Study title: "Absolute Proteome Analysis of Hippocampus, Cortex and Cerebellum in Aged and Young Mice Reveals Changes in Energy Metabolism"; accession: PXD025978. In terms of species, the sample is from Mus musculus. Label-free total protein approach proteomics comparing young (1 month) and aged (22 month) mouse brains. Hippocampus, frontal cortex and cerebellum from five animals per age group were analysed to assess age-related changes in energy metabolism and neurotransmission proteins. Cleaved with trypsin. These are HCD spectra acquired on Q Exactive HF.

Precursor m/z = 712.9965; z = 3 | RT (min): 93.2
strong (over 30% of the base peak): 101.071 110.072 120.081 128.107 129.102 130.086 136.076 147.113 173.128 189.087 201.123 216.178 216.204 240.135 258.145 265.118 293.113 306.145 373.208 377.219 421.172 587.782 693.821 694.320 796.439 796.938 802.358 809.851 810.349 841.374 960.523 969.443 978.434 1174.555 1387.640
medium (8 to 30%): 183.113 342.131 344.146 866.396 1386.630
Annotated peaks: 147.113 -> y1, 969.443 -> y8, 802.358 -> y14^2, 293.113 -> b2, 421.172 -> b3, 809.851 -> b14^2, 129.102 -> y1-H2O, 130.086 -> y1-NH3, 978.434 -> y17-H2O^2, 265.118 -> a2, 342.131 -> int(PED), 344.146 -> int(EDV), 101.071 -> immonium Q, 110.072 -> immonium H, 120.081 -> immonium F, 136.076 -> immonium Y, 810.349 -> b14^2 isotope
Match: YEQLPEDVGHCFVTWADK - probable, 90%
Chemical formula: C97H137N23O30S | Precursor error: +2.5 ppm | Intensity explained: 42% | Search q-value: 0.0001